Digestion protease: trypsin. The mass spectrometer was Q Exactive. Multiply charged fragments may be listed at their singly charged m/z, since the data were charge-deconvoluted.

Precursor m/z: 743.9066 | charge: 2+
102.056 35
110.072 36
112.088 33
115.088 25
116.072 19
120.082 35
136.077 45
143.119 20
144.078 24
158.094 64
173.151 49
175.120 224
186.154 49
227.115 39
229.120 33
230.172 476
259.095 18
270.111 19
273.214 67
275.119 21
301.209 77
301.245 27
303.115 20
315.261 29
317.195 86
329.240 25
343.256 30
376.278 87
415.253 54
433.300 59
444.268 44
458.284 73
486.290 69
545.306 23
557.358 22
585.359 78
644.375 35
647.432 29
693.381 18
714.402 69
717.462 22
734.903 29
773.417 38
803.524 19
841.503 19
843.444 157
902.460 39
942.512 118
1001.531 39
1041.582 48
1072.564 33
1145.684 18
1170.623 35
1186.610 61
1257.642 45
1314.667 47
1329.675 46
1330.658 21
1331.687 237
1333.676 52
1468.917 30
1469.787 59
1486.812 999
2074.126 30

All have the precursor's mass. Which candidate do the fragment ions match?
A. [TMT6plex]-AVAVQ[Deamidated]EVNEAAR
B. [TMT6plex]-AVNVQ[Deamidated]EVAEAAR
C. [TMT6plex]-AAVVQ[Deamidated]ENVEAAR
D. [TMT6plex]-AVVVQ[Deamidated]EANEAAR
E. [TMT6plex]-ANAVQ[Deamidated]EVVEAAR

Option E, [TMT6plex]-ANAVQ[Deamidated]EVVEAAR. Per candidate, the matched b and y ions number 6 for A, 6 for B, 8 for C, 6 for D and 18 for E.

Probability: 0.99
What each peak is:
mz,ion
1486.81,precursor
230.17,tag ion
175.12,y1
843.44,b6
942.51,b7
317.20,y3
585.36,b4
301.21,b1
714.40,b5
486.29,b3
273.21,a1
158.09,y1-NH3
1186.61,y11
415.25,b2
1041.58,b8
902.46,y8
1001.53,y9
773.42,y7
644.38,y6
1170.62,b9
102.06,imm. E
112.09,imm. R-NH3
1072.56,y10
734.90,precursor-H2O^2
545.31,y5